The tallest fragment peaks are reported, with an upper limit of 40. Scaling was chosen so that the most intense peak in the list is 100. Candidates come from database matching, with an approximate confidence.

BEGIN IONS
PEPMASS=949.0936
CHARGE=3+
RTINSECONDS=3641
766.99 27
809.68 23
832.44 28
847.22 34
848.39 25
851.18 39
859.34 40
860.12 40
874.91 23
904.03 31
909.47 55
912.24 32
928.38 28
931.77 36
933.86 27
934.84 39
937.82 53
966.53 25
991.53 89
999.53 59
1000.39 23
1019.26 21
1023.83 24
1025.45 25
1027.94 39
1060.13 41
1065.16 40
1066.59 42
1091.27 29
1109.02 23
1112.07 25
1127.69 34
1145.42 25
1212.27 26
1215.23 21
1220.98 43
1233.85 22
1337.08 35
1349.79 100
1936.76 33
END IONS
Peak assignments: [(766.99, "b14++"), (832.44, "b15++"), (851.18, "y13++"), (909.47, "y7"), (912.24, "b16++"), (928.38, "b9-H2O"), (1023.83, "y16++"), (1145.42, "b11"), (1220.98, "b21++"), (1337.08, "y22++"), (1936.76, "b17")]
Best match: ATVDDLLAM(ox)QAC(cam)NLMC(cam)LPENYQMK - 60%

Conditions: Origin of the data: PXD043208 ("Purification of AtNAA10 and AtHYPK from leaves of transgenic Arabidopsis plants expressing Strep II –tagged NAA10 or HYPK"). The sample analysed here came from Arabidopsis thaliana. Sample conditions: material: leaf; time: 6 weeks after germination; medium: soil, short-day; extract: Strep-Tactin XT affinity pull-down eluate. Proteolytic enzyme: trypsin. The mass spectrometer used was Q Exactive HF, with CID as the fragmentation method. MS2 resolution: low (0.5 m/z tolerance).